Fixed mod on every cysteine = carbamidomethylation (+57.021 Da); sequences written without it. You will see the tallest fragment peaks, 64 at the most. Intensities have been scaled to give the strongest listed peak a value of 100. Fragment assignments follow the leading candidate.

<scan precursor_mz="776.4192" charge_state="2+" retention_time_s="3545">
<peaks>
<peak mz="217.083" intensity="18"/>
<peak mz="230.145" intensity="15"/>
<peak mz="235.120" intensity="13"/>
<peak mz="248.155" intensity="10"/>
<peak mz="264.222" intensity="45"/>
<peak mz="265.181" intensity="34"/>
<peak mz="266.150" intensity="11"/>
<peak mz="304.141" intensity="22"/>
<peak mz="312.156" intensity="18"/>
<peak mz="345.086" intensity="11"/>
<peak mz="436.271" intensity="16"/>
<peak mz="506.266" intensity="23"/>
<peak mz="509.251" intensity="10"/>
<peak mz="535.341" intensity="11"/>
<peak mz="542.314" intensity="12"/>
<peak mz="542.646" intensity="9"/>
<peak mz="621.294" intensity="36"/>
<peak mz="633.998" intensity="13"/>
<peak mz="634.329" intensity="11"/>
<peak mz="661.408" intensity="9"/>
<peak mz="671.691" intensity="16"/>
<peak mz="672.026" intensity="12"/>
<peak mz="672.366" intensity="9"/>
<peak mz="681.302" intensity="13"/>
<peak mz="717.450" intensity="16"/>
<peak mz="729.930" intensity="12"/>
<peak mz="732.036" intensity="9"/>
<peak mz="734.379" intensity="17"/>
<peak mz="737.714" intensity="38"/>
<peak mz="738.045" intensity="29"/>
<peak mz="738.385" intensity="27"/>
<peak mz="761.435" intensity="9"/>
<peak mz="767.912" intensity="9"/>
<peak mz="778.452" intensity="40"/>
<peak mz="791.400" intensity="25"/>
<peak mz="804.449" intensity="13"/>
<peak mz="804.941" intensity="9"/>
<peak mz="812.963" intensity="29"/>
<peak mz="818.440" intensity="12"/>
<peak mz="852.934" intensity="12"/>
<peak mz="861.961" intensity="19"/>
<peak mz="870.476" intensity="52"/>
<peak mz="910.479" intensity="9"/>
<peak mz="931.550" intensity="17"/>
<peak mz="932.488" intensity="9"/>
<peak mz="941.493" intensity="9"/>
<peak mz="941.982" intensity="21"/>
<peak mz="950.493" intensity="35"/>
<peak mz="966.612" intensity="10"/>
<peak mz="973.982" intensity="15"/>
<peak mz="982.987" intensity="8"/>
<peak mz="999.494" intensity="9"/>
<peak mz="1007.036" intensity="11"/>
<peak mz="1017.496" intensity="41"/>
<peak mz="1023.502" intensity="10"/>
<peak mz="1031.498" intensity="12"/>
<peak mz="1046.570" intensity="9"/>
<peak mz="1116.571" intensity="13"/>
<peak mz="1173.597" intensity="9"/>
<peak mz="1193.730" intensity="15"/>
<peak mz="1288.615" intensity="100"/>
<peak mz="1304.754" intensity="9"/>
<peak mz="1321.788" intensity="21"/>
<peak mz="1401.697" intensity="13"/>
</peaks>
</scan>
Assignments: y2 = 264.22; y4 = 436.27; y5 = 535.34; y7 = 761.44; y10 = 1046.57; b4 = 506.27; b5 = 621.29; b6 = 734.38; b7 = 791.40; b9 = 1017.50; b9^2 = 509.25; b10 = 1116.57; b11 = 1173.60; b12 = 1288.62; b13 = 1401.70; b9-18 = 999.49
Suggested sequence: R(+6.02)EVDDLGPEVGDIK(+4.03) [near certain]
Mods: a heavy SILAC label on R1 and a SILAC label on K14
Calculated monoisotopic mass: 1550.8185 Da
Error: +3.4 ppm
Bonds covered: 9 of 13
Taxon: Homo sapiens
Stretches of unproven order: R1-D4, P8-E9

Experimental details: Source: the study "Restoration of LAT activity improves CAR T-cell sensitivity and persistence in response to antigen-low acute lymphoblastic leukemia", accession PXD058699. The sample comes from Homo sapiens. The sample: strain: Jurkat (CD22BBz CAR clone) co-incubated with NALM6; material: cells; time: 15 min co-incubation; extract: phosphopeptides (TiO2 and Fe-NTA enrichment); fraction: high pH fraction 11. Digestion of the proteins employed trypsin. Measured on Q Exactive HF-X (HCD).